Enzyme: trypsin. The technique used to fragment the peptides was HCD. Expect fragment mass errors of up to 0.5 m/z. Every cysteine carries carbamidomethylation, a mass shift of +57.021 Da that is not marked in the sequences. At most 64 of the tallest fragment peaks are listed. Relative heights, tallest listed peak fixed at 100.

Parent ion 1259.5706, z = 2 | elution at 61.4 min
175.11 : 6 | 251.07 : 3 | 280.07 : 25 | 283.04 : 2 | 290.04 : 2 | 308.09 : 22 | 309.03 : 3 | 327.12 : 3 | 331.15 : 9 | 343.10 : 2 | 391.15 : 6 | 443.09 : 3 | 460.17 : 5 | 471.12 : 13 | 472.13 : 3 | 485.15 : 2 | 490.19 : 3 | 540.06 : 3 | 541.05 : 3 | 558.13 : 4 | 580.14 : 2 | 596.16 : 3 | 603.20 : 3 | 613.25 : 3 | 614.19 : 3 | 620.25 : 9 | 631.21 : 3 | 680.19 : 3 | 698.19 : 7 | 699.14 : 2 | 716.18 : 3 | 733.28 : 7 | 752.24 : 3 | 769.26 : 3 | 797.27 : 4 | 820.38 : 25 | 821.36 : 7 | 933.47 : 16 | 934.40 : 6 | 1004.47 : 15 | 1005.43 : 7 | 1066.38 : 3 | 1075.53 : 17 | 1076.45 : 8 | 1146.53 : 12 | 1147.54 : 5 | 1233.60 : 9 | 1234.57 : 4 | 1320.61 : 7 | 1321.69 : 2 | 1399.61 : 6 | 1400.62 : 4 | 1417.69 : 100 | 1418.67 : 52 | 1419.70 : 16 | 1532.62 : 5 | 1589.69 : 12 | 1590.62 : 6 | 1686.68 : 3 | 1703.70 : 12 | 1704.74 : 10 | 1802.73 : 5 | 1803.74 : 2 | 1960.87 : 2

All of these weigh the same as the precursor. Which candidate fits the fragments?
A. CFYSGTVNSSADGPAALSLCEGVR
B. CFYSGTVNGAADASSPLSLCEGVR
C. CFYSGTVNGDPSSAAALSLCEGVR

Candidate C. How many b and y ions does each candidate match? 18 for A, 16 for B and 22 for C.

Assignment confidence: confident
Fragment ions: y14+ = 1417.69; y14+ M+1 = 1418.67; y7+ = 820.38; a2+ = 280.07; b2+ = 308.09; y10+ = 1075.53; y8+ = 933.47; y9+ = 1004.47; b3+ = 471.12; y17+ = 1703.70; y16+ = 1589.69; y11+ = 1146.53; y17+ M+1 = 1704.74; y3+ = 331.15; y5+ = 620.25; y12+ = 1233.60; y10+ M+1 = 1076.45; y7+ M+1 = 821.36; y6+ = 733.28; y13+ = 1320.61; b6-H2O+ = 698.19; y9+ M+1 = 1005.43; y1+ = 175.11; y14-H2O+ = 1399.61; y8+ M+1 = 934.40; y16+ M+1 = 1590.62; y18+ = 1802.73; y11+ M+1 = 1147.54; y4+ = 460.17; y15+ = 1532.62; b7-H2O+ = 797.27; y12+ M+1 = 1234.57; b4+ = 558.13; b6+ = 716.18; b3+ M+1 = 472.13; b4-H2O+ = 540.06; y5-NH3+ = 603.20; y17-NH3+ = 1686.68; y13+ M+1 = 1321.69; b2-H2O+ = 290.04; b6-H2O+ M+1 = 699.14; y20+ = 1960.87; y18+ M+1 = 1803.74